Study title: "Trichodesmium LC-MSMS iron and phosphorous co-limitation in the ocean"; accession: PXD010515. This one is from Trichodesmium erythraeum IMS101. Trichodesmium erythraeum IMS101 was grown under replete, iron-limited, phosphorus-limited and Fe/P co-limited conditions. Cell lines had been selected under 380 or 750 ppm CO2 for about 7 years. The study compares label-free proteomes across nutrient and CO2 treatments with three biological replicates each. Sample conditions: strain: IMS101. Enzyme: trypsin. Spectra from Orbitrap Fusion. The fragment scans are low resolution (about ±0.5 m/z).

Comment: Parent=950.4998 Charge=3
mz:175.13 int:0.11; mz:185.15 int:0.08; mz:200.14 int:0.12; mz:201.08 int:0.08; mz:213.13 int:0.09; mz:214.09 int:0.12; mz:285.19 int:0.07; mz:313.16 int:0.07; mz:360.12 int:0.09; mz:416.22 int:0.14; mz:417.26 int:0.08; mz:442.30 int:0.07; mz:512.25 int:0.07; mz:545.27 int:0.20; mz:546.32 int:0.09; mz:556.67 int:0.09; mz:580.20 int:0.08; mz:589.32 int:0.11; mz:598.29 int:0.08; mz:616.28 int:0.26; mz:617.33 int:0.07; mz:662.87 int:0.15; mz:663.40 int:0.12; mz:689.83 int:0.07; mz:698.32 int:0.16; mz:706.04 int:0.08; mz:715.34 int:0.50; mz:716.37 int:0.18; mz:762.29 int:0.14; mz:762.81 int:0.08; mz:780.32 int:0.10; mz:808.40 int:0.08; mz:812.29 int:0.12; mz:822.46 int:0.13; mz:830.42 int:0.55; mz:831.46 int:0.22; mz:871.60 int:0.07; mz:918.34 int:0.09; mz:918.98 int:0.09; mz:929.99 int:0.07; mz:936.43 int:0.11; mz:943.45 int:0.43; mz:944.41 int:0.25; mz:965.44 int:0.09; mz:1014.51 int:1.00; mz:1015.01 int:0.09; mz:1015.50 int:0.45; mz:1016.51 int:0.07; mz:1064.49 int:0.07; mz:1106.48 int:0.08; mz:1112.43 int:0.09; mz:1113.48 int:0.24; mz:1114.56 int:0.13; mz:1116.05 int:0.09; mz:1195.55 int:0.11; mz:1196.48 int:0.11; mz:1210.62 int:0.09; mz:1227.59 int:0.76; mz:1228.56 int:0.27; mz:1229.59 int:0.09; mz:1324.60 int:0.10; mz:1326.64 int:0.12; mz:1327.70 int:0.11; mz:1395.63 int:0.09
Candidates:
  IVM(ox)TPHLGASTAEAQVNVAIDVAEQIR [near certain, 99%]
Precursor error: +0.8 ppm
Share of listed intensity explained: 71%
From protein: D-3-phosphoglycerate dehydrogenase (Tery_4196, Q10X24)
Protein's organism: Trichodesmium erythraeum
Peak annotations: 175.13 -> y_1, 416.22 -> y_3, 545.27 -> y_4, 616.28 -> y_5, 715.34 -> y_6, 830.42 -> y_7, 943.45 -> y_8, 1014.51 -> y_9, 1113.48 -> y_10, 1227.59 -> y_11, 1326.64 -> y_12, 213.13 -> b_2, 360.12 -> b_3, 808.40 -> b_7, 936.43 -> b_9, 512.25 -> b_10^2, 1195.55 -> b_12, 1324.60 -> b_13, 662.87 -> b_13^2, 1395.63 -> b_14, 762.29 -> b_15^2, 1210.62 -> y_11-NH3, 1106.48 -> b_11-H2O, 185.15 -> a_2, 698.32 -> b_14^2 or y_6-NH3, 812.29 -> b_16^2 or y_7-H2O, 918.34 -> b_18^2 or b_9-H2O, 546.32 -> y_4 M+1, 617.33 -> y_5 M+1, 716.37 -> y_6 M+1, 831.46 -> y_7 M+1, 944.41 -> y_8 M+1, 1114.56 -> y_10 M+1, 1228.56 -> y_11 M+1, 1327.70 -> y_12 M+1